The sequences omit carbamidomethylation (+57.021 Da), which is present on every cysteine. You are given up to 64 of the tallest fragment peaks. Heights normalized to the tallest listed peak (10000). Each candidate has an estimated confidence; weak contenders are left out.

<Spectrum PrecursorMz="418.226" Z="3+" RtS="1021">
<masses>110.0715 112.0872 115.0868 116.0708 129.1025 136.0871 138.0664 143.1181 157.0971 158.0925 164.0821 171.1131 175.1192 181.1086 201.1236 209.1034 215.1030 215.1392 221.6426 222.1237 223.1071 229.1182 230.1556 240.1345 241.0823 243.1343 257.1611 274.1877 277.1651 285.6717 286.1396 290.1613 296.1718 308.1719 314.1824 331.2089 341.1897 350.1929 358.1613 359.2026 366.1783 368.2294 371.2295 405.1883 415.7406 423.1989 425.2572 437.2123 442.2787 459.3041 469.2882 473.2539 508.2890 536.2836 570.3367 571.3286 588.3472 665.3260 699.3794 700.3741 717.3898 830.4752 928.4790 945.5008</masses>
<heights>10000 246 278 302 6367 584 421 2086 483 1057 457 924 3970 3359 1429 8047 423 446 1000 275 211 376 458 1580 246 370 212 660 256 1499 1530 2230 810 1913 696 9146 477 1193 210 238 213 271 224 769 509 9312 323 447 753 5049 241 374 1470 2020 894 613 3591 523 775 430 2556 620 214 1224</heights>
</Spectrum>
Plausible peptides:
1. HAVDIEEKGVR	99%
Modifications: none
Formula: C53H89N17O18
Observed mass: 1251.656 Da
Order taken from the database: H1-A2
Peak assignments:
mz,ion
175.12,y1
274.19,y2
331.21,y3
459.30,y4
230.16,y4^2+
588.35,y5
717.39,y6
359.20,y6^2+
830.48,y7
415.74,y7^2+
945.50,y8
473.25,y8^2+
209.10,b2
308.17,b3
423.20,b4
536.28,b5
665.33,b6
158.09,y1-NH3
257.16,y2-NH3
314.18,y3-NH3
442.28,y4-NH3
221.64,y4-NH3^2+
570.34,y5-H2O
285.67,y5-H2O^2+
699.38,y6-H2O
350.19,y6-H2O^2+
928.48,y8-NH3
290.16,b3-H2O
405.19,b4-H2O
181.11,a2
508.29,a5
129.10,internal GV-CO
143.12,internal AV-CO
157.10,internal GV
171.11,internal AV
201.12,internal DI-CO
215.10,internal VD
215.14,internal IE-CO
229.12,internal DI
243.13,internal IE
286.14,internal AVD
358.16,internal DIE
110.07,immonium H
112.09,immonium R-NH3

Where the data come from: Recorded for this sample: run type: standard. Which fragmentation method? HCD. The peptides are synthetic standards.